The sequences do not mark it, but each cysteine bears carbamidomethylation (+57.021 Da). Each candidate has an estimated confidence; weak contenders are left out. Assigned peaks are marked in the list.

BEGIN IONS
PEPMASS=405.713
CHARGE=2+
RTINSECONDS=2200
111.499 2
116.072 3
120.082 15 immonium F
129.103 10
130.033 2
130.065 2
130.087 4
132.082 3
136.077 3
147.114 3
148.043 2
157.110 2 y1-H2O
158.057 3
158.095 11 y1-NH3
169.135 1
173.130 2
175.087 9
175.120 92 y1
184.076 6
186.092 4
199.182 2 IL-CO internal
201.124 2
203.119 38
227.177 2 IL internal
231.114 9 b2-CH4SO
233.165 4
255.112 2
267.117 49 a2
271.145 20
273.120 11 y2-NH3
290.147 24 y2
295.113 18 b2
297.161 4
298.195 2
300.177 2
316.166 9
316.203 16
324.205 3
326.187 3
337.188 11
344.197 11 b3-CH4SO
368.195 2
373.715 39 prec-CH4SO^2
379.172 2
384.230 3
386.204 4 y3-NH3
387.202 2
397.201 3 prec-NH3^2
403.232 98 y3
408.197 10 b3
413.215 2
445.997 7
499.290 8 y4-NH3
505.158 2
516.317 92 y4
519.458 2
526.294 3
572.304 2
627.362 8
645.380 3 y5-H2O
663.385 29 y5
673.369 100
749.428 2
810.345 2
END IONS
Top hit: M(ox)FILDR
Match confidence: 99%
Formula: C36H59N9O10S | Monoisotopic mass: 809.4106 Da | Share of listed intensity explained: 63% | Backbone bonds with an ion: 5 of 5

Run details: Sample from Homo sapiens. Proteins were subjected to digestion with trypsin. Fragmentation = HCD.